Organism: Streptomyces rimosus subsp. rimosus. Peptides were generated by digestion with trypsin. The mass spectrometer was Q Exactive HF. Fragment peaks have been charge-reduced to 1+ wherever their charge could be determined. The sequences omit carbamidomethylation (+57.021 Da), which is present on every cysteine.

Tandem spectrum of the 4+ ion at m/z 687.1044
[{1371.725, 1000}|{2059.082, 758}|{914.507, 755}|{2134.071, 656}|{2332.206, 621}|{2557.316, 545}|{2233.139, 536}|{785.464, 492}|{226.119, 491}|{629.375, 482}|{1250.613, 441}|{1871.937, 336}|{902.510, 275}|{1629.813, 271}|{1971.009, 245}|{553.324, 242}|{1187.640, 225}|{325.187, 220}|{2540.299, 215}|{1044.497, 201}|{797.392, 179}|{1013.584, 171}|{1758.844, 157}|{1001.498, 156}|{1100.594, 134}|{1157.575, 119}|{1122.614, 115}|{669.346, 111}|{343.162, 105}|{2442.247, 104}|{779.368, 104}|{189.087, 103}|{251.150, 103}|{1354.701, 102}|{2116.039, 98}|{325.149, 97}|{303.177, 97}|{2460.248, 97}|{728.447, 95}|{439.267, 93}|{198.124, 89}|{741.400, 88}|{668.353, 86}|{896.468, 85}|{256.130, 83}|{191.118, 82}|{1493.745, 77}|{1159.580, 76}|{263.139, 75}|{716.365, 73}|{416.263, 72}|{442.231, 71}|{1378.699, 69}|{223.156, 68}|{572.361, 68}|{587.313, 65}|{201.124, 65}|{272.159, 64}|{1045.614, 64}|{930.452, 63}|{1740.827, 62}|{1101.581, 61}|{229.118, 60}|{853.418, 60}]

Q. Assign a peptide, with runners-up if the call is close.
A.
1. STPQVVYVIEHNKPEQVEDHGALR [0.99]

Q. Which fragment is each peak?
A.
m/z 189.087: b_2
m/z 198.124: int. PQ-CO
m/z 201.124: int. VE-CO
m/z 226.119: int. PQ
m/z 229.118: int. VE
m/z 263.139: int. VY
m/z 325.187: int. PQV
m/z 416.263: y_4
m/z 553.324: y_5
m/z 668.353: y_6
m/z 797.392: y_7
m/z 896.468: y_8
m/z 1250.613: y_11
m/z 1378.699: y_12
m/z 1629.813: y_14
m/z 1758.844: y_15
m/z 1871.937: y_16
m/z 1971.009: y_17
m/z 2134.071: y_18
m/z 2233.139: y_19
m/z 2332.206: y_20
m/z 2442.247: y_21-H2O
m/z 2460.248: y_21
m/z 2540.299: y_22-NH3
m/z 2557.316: y_22